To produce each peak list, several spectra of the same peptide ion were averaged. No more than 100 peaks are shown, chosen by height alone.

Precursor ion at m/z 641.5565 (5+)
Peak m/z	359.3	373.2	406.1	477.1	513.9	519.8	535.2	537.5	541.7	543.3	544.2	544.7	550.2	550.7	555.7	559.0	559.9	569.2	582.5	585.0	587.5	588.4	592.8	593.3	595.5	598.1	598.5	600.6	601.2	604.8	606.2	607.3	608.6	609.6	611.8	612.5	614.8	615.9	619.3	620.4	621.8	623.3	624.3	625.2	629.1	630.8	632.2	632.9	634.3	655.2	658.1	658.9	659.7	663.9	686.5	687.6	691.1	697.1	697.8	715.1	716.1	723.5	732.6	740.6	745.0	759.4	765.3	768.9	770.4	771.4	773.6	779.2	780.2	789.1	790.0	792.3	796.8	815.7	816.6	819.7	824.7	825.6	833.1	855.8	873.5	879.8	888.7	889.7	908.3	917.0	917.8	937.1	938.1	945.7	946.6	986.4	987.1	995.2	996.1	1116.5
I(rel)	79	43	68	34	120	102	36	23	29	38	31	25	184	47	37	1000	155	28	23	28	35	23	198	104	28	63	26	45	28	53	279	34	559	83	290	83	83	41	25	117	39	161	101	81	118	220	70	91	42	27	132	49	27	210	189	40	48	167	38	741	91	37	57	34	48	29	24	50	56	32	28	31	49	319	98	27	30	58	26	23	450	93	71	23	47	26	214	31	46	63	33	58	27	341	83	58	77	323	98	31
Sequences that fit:
1. NDEELNKLLGHVTIAQGGVVPNINAHLLPK (very strong, 99%)
Mods: none
Molecular formula: C142H235N41O43
Backbone bonds with an ion: 9 of 29
Order taken from the database: N1-L5, N6-V12, T13-I14, P21-K30
Marked peaks:
| m/z | ion |
|---|---|
| 519.8 | y(15)+++ |
| 550.2 | b(15)+++ |
| 559.0 | y(10)++ |
| 592.8 | b(16)+++ |
| 601.2 | b(5) |
| 608.6 | y(11)++ |
| 611.8 | b(17)+++ |
| 614.8 | y(18)+++ |
| 630.8 | b(18)+++ |
| 663.9 | b(19)+++ |
| 686.5 | y(13)++ |
| 697.1 | b(20)+++ or b(6)-H2O |
| 715.1 | b(6) or y(14)++ |
| 789.1 | b(14)++ |
| 824.7 | b(15)++ |
| 888.7 | b(16)++ |
| 945.7 | b(18)++ |
| 995.2 | b(19)++ |

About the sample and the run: Source organism: Schizosaccharomyces pombe. Peptides were fragmented with CID. Fragment m/z values are accurate only to about 0.5.